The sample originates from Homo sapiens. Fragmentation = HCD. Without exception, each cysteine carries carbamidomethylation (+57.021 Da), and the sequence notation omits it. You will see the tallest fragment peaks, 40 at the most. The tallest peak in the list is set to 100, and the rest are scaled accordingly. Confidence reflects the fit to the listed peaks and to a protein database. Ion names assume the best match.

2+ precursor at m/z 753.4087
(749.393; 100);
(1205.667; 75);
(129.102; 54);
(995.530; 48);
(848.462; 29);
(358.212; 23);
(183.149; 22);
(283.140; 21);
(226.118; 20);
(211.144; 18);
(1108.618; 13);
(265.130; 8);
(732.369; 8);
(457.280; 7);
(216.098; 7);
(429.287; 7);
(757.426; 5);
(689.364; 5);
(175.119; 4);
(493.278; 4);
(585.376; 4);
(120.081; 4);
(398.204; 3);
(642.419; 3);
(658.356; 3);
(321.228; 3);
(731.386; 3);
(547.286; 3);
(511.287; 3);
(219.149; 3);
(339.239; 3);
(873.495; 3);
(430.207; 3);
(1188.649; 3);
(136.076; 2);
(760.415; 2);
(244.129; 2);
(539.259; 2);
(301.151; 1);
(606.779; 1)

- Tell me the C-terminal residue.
  The residue is arginine (R).

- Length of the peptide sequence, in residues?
  13 residues in total.

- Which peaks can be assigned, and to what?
  175.119 → y1+
539.259 → y4+
749.393 → y6+
848.462 → y7+
995.530 → y8+
1108.618 → y9+
1205.667 → y10+
301.151 → b3+
398.204 → b4+
511.287 → b5+
658.356 → b6+
757.426 → b7+
731.386 → y6-H2O+
732.369 → y6-NH3+
1188.649 → y10-NH3+
283.140 → b3-H2O+
493.278 → b5-H2O+
183.149 → int(PI-CO)
211.144 → int(PI)
244.129 → int(DK)
339.239 → int(KPI)
358.212 → int(PIF)
457.280 → int(PIFV)
120.081 → imm F
136.076 → imm Y

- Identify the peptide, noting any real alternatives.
  GDKPIFVPLSNYR
Assignment confidence: 99%
Close rivals: none